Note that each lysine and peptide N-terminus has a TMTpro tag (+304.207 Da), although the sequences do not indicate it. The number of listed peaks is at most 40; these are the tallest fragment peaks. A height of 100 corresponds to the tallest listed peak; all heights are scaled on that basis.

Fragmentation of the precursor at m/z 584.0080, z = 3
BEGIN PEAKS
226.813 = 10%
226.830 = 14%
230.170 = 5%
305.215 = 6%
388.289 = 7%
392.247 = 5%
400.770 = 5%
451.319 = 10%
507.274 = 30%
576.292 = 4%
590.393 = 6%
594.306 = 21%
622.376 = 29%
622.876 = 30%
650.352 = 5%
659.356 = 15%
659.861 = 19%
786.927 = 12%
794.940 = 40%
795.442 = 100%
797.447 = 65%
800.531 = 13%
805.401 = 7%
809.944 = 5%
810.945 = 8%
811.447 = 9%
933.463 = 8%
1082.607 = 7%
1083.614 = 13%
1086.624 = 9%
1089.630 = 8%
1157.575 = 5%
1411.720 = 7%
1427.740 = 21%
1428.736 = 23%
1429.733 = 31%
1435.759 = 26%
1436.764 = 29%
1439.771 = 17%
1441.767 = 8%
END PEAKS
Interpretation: SDSPNQPLRK (99%)
Chemical formula: C63[13C]14H130N18[15N]4O23 | Precursor error: -0.5 ppm | Intensity explained: 26% | Cleavages seen: 6 of 9 | Protein: Exodeoxyribonuclease 7 large subunit (xseA, Q6MR97) | Protein positions: 2-11 | Organism: Bdellovibrio bacteriovorus | Neutral mass: 1749.002 Da | Residues whose order the peaks leave open: P4-N5, P7-R9
Labelled peaks: 507.274 [b2+], 622.876 [y8++ iso1], 622.376 [y8++], 594.306 [b3+], 800.531 [y4-NH3+], 451.319 [y1+], 933.463 [b6+], 805.401 [b5+], 305.215 [intact tag], 590.393 [y2-NH3+], 392.247 [b1+], 650.352 [b9++], 400.770 [y4-NH3++], 576.292 [b3-H2O+]

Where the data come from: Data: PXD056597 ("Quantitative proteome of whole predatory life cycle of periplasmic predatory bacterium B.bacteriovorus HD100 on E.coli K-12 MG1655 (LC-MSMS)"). The origin of the sample is Bdellovibrio bacteriovorus HD100. Experimental condition: strain: HD100 and K-12 MG1655; material: cell pellet; genotype: wild type; medium: Ca/HEPES buffer. Protein cleavage by trypsin. Measured on Orbitrap Fusion Lumos.